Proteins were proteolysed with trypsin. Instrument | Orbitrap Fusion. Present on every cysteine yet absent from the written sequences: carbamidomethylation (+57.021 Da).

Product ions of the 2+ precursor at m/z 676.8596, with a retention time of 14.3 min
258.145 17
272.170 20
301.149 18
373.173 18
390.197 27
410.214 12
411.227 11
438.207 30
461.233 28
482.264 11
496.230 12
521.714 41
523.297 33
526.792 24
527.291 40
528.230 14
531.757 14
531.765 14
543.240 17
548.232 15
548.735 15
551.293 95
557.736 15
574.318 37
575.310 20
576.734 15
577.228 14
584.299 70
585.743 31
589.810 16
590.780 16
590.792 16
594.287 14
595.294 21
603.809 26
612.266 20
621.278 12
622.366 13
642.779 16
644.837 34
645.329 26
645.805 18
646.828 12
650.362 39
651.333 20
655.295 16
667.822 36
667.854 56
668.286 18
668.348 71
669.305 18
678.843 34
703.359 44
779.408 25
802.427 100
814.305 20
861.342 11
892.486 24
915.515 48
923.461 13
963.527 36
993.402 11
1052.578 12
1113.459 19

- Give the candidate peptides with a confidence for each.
  GKDHIVEIANEK - firm

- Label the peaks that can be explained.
  802.427  y7+
551.293  b5+
668.348  prec-NH3++
584.299  y10++
667.854  prec-H2O++
915.515  y8+
703.359  y6+
650.362  b6+
574.318  y5+
963.527  b9+
523.297  a5+
438.207  b4+
461.233  y4+
390.197  y3+
603.809  b11++
779.408  b7+
892.486  b8+
526.792  y9++
595.294  b11-NH3++
301.149  b3+
373.173  y3-NH3+
258.145  y2-H2O+
622.366  a6+
410.214  a4+
1052.578  y9+
482.264  b9++

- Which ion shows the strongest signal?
  m/z 802.427 is identified as y7+, representing the last 7 residues (VEIANEK), charge 1+.

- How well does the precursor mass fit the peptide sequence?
  Error -3.6 ppm vs. calculated m/z 676.8621.

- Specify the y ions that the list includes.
  y3, y4, y5, y6, y7, y8, y9 and y10.